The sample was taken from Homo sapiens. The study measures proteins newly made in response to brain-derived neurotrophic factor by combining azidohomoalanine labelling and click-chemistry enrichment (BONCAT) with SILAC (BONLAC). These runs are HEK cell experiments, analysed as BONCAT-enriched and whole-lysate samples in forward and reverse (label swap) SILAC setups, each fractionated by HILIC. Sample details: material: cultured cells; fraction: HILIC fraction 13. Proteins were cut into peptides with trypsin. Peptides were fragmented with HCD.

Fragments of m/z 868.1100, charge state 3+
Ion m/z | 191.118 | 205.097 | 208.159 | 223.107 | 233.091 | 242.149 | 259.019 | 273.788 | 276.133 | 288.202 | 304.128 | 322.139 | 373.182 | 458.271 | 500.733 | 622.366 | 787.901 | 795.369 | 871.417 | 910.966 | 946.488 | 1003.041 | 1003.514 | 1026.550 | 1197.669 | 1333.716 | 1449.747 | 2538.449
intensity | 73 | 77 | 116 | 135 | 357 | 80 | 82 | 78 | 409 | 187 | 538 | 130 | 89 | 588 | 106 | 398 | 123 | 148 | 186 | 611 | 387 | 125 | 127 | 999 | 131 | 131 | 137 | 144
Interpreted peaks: 223.107: a2 | 233.091: b2-H2O | 242.149: internal QL | 276.133: internal FQ | 304.128: b3-H2O | 322.139: b3 | 458.271: y4 | 910.966: y17++ | 946.488: y18++ | 1026.550: y10 | 1333.716: y13
Best match: YSAFQLAPFQDHGLPAVSVDSPVR with an M+1 precursor
Estimated confidence: probable
Modifications: none
Formula: C119H177N31O35
Theoretical neutral mass: 2600.3023 Da
Source protein: USP6 N-terminal-like protein (USP6NL, Q92738)
Position in protein: 764-787
Neutral mass: 2601.308 Da (M+1 peak)
Order taken from the database: Y1-A3, F4-L6, P8-D11, H12-L14, P15-D20, S21-R24